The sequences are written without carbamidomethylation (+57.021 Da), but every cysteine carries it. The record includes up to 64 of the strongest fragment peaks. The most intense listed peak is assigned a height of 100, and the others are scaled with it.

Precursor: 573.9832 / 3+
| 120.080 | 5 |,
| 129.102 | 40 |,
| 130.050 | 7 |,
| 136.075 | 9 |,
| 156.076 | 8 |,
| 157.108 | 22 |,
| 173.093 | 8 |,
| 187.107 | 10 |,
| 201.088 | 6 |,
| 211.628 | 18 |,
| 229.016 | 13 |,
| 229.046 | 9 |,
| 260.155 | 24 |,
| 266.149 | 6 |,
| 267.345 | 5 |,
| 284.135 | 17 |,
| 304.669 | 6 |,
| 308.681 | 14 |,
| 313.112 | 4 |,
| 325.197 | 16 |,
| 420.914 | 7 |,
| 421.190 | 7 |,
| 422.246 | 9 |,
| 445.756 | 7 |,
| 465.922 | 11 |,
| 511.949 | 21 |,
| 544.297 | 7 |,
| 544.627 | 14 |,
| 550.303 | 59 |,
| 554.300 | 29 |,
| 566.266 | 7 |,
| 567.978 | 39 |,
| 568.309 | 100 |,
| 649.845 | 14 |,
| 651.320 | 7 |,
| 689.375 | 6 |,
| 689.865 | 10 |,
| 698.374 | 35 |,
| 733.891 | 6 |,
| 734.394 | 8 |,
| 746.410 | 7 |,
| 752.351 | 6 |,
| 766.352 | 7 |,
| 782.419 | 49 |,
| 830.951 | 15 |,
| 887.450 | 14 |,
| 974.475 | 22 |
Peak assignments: 187.11: y2 +PA | 649.85: y13++ | 698.37: y14++ +P | 465.92: y14+++ | 733.89: y15++ +A | 782.42: y16++ +P | 325.20: b3 +RPA | 422.25: b4 +P | 211.63: b4++ | 260.16: b5++ +P | 308.68: b6++ +P | 689.38: b14++ | 887.45: y9-NH3 | 974.48: y10-NH3 | 689.87: y14-NH3++ | 567.98: precursor-H2O+++ | 568.31: precursor-NH3+++ | 266.15: int. PAP | 136.08: imm(Y) | 734.39: y15++ M+1
Putative IDs:
* RPAPPPISGGGYRARPA (99%)
Modifications: none
Calculated mass: 1718.9329 Da
Mass error: -3.0 ppm
Backbone bonds with an ion: 8 of 16
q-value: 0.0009
From protein: Fibrinogen beta chain (FGB, P02675)
Taxon: Homo sapiens
Measured neutral mass: 1718.928 Da

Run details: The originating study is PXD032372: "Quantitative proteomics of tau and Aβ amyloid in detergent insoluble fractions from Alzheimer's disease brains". In terms of species, the sample is from Homo sapiens. Conditions of this sample: material: frontal cortex; clinical group: Alzheimer's disease. The protein sample was treated with Lys-N for digestion. The measurements used Orbitrap Eclipse as the mass spectrometer and HCD for fragmentation.